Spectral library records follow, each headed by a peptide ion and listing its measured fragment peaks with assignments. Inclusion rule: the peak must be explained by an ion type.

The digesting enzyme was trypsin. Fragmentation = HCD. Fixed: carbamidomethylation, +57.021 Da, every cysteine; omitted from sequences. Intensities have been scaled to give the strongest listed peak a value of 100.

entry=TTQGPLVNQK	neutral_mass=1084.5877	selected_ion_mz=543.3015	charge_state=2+
mz:86.10 int:100 imm L/I
mz:101.07 int:51 imm Q
mz:84.05 int:42 imm Q-NH3
mz:130.09 int:40 y1-NH3
mz:147.11 int:34 y1
mz:389.21 int:33 y3
mz:755.44 int:26 y7
mz:175.11 int:25 a2
mz:84.08 int:25 imm K-NH3
mz:129.10 int:25 y1-H2O
mz:185.09 int:20 b2-H2O
mz:698.42 int:17 y6
mz:203.10 int:15 b2
mz:866.47 int:14 y8-NH3
mz:488.28 int:12 y4
mz:372.19 int:10 y3-NH3
mz:87.06 int:10 imm N
mz:349.71 int:9 y6²⁺
mz:258.14 int:8 y2-NH3
mz:601.36 int:6 y5
mz:313.15 int:5 b3-H2O
Estimated confidence: confident

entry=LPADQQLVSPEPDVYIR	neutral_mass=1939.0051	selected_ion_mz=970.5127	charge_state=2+
mz:1075.54 int:100 y9
mz:988.51 int:67 y8
mz:1174.61 int:59 y10
mz:762.42 int:46 y6
mz:653.33 int:46 b6
mz:1287.69 int:37 y11
mz:550.33 int:36 y4
mz:284.12 int:32 int(PAD)
mz:175.12 int:30 y1
mz:412.18 int:26 int(PADQ)
mz:540.24 int:24 int(PADQQ)
mz:136.08 int:20 imm Y
mz:211.14 int:16 b2
mz:636.30 int:15 b6-NH3
mz:397.21 int:15 b4
mz:738.41 int:14 a7
mz:1416.75 int:14 y12 M+1
mz:1415.74 int:13 y12
mz:183.15 int:13 a2
mz:766.41 int:12 b7
mz:244.09 int:11 int(DQ)
mz:525.27 int:11 b5
mz:625.34 int:11 a6
mz:451.27 int:11 y3
mz:865.48 int:10 b8
mz:913.97 int:10 y16²⁺
mz:1398.72 int:9 y12-NH3
mz:749.38 int:8 b7-NH3
mz:1543.84 int:8 y13
mz:312.16 int:8 int(PDV)
mz:428.25 int:8 int(QLVS)
mz:1658.83 int:7 y14
mz:315.13 int:7 int(ADQ)
mz:216.10 int:7 int(DQ-CO)
mz:169.10 int:7 int(PA)
mz:288.20 int:7 y2
mz:635.32 int:7 b6-H2O
Estimated confidence: confident